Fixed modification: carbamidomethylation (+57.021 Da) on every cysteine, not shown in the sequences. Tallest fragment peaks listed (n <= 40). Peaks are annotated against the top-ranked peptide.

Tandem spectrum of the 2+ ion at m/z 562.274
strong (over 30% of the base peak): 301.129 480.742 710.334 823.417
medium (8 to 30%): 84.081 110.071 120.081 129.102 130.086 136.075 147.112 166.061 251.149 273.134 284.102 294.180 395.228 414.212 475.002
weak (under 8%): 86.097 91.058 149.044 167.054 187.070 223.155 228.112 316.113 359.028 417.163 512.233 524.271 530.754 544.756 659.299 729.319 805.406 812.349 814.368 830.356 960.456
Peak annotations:
| m/z | ion |
|---|---|
| 84.081 | K-NH3 immonium |
| 86.097 | L/I immonium |
| 110.071 | H immonium |
| 120.081 | F immonium |
| 129.102 | y1-H2O |
| 130.086 | y1-NH3 |
| 136.075 | Y immonium |
| 147.112 | y1 |
| 187.070 | internal-GE |
| 223.155 | internal-HL-CO |
| 251.149 | internal-HL |
| 273.134 | a2 |
| 294.180 | y2 |
| 301.129 | b2 |
| 316.113 | internal-GEE |
| 395.228 | y3 |
| 414.212 | b3 |
| 417.163 | internal-GEET |
| 480.742 | y8^2+ |
| 524.271 | y4 |
| 710.334 | y6 |
| 729.319 | b6 |
| 805.406 | y7-H2O |
| 812.349 | b7-H2O |
| 823.417 | y7 |
Sequence: YHLGEETFK
Estimated confidence: 0.99
Formula: C52H74N12O16
Calculated monoisotopic mass: 1122.5346 Da
Protein: Amyloid protein-binding protein 2 (APPBP2, Q92624)
Residues: 179-187
Neutral mass: 1122.533 Da

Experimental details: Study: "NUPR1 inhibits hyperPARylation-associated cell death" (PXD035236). Sample origin: Homo sapiens. Conditions of this sample: strain: MiaPaCa-2; material: cell lysate immunoprecipitate; treatment: glucose starvation; time: 24 h; extract: anti-GFP immunoprecipitation (GFP-Trap). Digestion protease: trypsin. Which instrument and fragmentation? Q Exactive Plus and HCD.